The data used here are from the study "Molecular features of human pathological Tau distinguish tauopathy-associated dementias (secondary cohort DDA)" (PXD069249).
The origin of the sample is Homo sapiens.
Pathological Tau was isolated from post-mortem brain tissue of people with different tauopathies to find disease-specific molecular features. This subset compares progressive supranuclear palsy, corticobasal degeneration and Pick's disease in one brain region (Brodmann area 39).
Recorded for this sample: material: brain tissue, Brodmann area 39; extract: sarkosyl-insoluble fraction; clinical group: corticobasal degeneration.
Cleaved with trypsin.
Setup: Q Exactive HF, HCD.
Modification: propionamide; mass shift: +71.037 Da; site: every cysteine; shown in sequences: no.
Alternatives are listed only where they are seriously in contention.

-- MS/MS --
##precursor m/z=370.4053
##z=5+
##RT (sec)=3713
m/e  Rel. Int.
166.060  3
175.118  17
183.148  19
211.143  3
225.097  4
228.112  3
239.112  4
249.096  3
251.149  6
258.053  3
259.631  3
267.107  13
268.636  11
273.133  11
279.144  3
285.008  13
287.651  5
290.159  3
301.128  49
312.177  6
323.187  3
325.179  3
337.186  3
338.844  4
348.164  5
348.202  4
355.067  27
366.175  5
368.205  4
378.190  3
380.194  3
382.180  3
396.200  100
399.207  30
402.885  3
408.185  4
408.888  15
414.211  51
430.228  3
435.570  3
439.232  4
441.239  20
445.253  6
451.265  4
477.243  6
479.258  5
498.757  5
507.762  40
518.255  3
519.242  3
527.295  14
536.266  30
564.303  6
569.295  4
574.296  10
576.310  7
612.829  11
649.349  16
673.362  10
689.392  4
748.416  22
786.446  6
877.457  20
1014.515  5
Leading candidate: HYLLPPIHEVIHSHR (confidence 99%)
Modifications: none; Calculated mass: 1846.9955 Da; Precursor error: -2.9 ppm; Bonds covered: 13 of 14; Organism: Homo sapiens; Peptide ends: one end was not made by the enzyme
Marked peaks:
- y_1, 175.118
- y_2, 312.177
- y_3, 399.207
- y_4, 536.266
- y_4++, 268.636
- y_5, 649.349
- y_5++, 325.179
- y_6, 748.416
- y_7, 877.457
- y_7++, 439.232
- y_8, 1014.515
- y_8++, 507.762
- y_8+++, 338.844
- y_9++, 564.303
- y_10++, 612.829
- y_10+++, 408.888
- y_11+++, 441.239
- b_2, 301.128
- b_3, 414.211
- b_4, 527.295
- y_3-NH3, 382.180
- y_4-H2O, 518.255
- y_4-NH3, 519.242
- y_4-H2O++, 259.631
- y_7-H2O++, 430.228
- y_8-H2O++, 498.757
- b_3-H2O, 396.200
- a_2, 273.133
- internal LP-CO, 183.148
- internal LP, 211.143
- internal HS, 225.097
- internal HE-CO, 239.112
- internal HE-H2O, 249.096
- internal IH, 251.149
- internal HE, 267.107
- internal HEV-H2O, 348.164
- internal PIH, 348.202
- internal HEV, 366.175
- internal IHE, 380.194
- internal PPIH, 445.253
- internal PIHE, 477.243
- internal IHEV, 479.258
- internal PPIHE, 574.296
- internal PIHEV, 576.310
- internal PPIHEV, 673.362
- internal PIHEVI, 689.392